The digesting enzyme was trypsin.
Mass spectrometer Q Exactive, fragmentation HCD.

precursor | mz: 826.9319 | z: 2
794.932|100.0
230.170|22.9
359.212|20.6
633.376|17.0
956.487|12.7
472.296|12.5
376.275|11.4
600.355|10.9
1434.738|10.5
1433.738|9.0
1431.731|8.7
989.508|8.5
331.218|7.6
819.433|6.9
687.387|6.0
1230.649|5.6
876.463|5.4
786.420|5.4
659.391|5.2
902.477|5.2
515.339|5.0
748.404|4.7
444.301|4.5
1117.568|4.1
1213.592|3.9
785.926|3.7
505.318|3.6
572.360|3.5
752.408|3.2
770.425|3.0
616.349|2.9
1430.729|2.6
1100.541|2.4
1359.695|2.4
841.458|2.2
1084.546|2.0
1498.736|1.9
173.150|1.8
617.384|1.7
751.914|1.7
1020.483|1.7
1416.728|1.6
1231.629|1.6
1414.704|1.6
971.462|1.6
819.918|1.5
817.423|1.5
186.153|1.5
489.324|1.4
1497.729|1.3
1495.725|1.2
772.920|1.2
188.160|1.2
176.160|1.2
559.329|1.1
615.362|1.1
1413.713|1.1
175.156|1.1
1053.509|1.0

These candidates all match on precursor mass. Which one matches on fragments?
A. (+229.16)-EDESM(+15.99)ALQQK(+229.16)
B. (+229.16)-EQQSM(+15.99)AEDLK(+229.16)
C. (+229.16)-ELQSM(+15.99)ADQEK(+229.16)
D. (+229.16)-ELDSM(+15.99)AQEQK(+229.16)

Best fit: C
How many b and y ions does each candidate match? 2 for A, 2 for B, 11 for C and 5 for D.

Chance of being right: 0.99
Interpreted peaks: 230.170 tag ion, 331.218 a1, 359.212 b1, 376.275 y1, 444.301 a2, 472.296 b2, 505.318 y2, 572.360 a3, 600.355 b3, 615.362 y3-H2O, 616.349 y3-NH3, 633.376 y3, 659.391 a4, 687.387 b4, 748.404 y4, 770.425 b5-CH4SO, 794.932 p-CH4SO++, 819.433 y5, 841.458 b6-CH4SO, 902.477 y6-CH4SO, 956.487 b7-CH4SO, 989.508 y7-CH4SO, 1020.483 b7, 1053.509 y7, 1084.546 b8-CH4SO, 1117.568 y8-CH4SO, 1213.592 b9-CH4SO, 1230.649 y9-CH4SO